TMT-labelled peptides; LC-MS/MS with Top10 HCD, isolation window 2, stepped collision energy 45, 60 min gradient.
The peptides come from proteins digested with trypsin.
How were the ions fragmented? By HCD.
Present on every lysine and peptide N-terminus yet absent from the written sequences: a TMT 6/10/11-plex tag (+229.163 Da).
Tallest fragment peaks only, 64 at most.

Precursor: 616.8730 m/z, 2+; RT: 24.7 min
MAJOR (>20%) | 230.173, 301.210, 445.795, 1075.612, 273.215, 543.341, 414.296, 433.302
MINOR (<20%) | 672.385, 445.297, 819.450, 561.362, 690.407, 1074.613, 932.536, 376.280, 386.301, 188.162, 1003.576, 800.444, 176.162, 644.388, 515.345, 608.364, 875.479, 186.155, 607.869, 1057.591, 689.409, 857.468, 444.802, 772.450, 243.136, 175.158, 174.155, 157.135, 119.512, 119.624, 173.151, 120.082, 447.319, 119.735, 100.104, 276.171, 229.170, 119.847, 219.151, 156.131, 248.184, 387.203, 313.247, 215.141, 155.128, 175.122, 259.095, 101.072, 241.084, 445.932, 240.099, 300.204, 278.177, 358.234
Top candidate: AIEEQGK (confident)
Modifications: only the fixed ones | Calculated monoisotopic mass: 1231.7178 Da | Stretches of unproven order: none
Explained peaks:
m/z 230.173: tag ion
m/z 301.210: b1
m/z 273.215: a1
m/z 543.341: b3
m/z 414.296: b2
m/z 433.302: y2
m/z 672.385: b4
m/z 819.450: y5
m/z 561.362: y3
m/z 690.407: y4
m/z 932.536: y6
m/z 376.280: y1
m/z 386.301: a2
m/z 800.444: b5
m/z 644.388: a4
m/z 515.345: a3
m/z 608.364: p-NH3++
m/z 607.869: p-H2O++
m/z 857.468: b6
m/z 772.450: a5
m/z 243.136: int IE
m/z 215.141: int IE-CO
m/z 259.095: int EE
m/z 101.072: imm Q
m/z 241.084: int EE-H2O